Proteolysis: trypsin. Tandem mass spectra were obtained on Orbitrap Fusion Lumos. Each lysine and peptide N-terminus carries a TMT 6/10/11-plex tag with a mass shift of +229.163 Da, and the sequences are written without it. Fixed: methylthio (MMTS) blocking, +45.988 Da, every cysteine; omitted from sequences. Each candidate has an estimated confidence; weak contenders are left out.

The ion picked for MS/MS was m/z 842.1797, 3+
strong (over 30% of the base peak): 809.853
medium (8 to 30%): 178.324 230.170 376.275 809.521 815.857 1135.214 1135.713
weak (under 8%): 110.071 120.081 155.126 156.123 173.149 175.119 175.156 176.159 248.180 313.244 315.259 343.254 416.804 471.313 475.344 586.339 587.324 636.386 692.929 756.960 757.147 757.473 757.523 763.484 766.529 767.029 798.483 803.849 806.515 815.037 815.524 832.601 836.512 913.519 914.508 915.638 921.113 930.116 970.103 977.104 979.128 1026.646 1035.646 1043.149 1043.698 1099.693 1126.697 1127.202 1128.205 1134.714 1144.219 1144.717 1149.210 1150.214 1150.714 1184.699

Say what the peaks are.
- y1 +K, 376.275
- y2 +V, 475.344
- y3 +K, 832.601
- y3 2+, 416.804
- y7 2+, 806.515
- y10 2+ +LVD, 970.103
- b1 +L, 343.254
- b2 +Q, 471.313
- b3 +D, 586.339
- b6 +LVD, 913.519
- y4-H3PO4, 915.638
- y5-H3PO4, 1043.698
- y7-H3PO4 2+, 757.523
- y8-H3PO4 2+, 815.037
- y10-H3PO4 2+, 921.113
- a1, 315.259
- precursor-H3PO4 3+, 809.521
- precursor-NH3 3+, 836.512
- cleaved tag, 230.170

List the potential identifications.
1) LQDLVDKLQT(+79.97)KVK (prob. 99%)

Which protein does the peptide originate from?
Myosin-4 (Myh4, Q5SX39), residues 1868 to 1880.

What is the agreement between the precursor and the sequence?
The error is -1.6 ppm, given a calculated m/z of 842.1810.